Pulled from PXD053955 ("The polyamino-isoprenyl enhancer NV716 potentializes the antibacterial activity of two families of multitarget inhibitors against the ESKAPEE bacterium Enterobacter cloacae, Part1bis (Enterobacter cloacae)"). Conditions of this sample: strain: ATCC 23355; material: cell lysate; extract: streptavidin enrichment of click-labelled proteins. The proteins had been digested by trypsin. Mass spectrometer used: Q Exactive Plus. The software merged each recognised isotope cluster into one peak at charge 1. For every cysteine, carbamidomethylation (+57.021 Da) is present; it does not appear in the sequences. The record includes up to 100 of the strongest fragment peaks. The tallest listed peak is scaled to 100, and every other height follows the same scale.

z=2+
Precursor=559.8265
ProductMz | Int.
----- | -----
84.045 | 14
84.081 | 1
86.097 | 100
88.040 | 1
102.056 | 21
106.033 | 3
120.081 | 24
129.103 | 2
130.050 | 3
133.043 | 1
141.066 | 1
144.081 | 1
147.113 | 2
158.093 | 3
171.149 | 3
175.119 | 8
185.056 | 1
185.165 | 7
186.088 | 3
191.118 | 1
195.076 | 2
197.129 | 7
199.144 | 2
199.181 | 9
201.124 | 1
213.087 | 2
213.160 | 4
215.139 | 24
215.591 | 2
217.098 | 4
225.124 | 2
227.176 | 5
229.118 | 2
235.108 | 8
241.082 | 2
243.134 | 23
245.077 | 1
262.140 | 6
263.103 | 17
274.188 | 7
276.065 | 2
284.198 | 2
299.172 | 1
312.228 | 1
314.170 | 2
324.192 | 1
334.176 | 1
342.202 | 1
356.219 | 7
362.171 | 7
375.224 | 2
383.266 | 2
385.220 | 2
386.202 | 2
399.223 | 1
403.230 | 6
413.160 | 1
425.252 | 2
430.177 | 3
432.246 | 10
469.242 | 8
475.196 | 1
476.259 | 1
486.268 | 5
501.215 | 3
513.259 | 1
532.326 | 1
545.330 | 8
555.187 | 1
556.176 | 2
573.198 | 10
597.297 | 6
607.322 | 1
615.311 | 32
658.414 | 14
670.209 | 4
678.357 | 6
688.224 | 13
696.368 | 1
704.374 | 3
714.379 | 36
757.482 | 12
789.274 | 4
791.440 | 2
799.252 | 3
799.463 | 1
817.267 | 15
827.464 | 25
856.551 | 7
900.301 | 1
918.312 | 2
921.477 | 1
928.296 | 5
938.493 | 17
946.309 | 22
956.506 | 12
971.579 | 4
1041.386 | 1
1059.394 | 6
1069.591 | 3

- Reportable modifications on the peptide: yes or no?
  No, there is none to report.

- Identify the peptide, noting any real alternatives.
  FDVVLLGIDK (confidence 99%)

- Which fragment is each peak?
  84.08 is imm K-NH3 | 86.10 is imm L/I | 88.04 is imm D | 120.08 is imm F | 129.10 is y1-H2O | 147.11 is y1 | 235.11 is a2 | 262.14 is y2 | 263.10 is b2 | 284.20 is int LLG | 312.23 is int VVL | 314.17 is int DVV | 334.18 is a3 | 362.17 is b3 | 375.22 is y3 | 383.27 is int VLLG | 399.22 is int LGID | 432.25 is y4 | 545.33 is y5 | 658.41 is y6 | 757.48 is y7 | 856.55 is y8 | 971.58 is y9

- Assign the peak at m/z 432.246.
  The ion observed at m/z 432.246 is y4. It represents the last 4 residues (GIDK), charge 1+.

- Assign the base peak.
  The peak at m/z 86.097 is imm L/I: the immonium ion of leucine or isoleucine.